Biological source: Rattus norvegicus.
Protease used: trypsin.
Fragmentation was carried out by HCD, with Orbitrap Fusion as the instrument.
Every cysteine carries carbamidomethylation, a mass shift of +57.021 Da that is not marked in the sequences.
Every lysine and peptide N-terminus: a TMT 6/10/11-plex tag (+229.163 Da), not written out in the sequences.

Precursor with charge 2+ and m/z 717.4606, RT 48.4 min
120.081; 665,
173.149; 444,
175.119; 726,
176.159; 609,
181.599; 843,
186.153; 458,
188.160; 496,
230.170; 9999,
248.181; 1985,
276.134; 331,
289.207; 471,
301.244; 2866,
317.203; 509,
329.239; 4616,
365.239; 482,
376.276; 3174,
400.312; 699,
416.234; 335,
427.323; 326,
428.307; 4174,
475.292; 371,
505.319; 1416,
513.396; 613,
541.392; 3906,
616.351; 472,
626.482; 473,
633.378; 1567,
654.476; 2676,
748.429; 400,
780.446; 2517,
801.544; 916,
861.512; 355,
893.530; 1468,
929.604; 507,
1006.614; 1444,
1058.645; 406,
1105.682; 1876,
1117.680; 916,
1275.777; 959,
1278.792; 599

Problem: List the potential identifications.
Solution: VVLLFQEK
Estimated confidence: confident
Alternatives: nothing close

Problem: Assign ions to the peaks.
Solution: 230.170 = cleaved tag, 329.239 = b1, 428.307 = b2, 541.392 = b3, 376.276 = y1, 301.244 = a1, 654.476 = b4, 780.446 = y4, 1105.682 = y7, 633.378 = y3, 893.530 = y5, 1006.614 = y6, 505.319 = y2, 801.544 = b5, 400.312 = a2, 120.081 = imm. F, 513.396 = a3, 929.604 = b6, 626.482 = a4, 616.351 = y3-NH3, 1058.645 = b7, 276.134 = int. FQ

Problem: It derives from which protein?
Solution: Similar to human chromosome 17 open reading frame 75 (C10h17orf75, D3ZEJ9), residues 320 to 327.

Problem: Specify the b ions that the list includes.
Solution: b1, b2, b3, b4, b5, b6 and b7.

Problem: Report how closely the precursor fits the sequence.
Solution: With a calculated m/z of 717.4602, the error comes to +0.5 ppm.

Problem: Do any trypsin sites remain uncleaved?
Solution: Count: 0.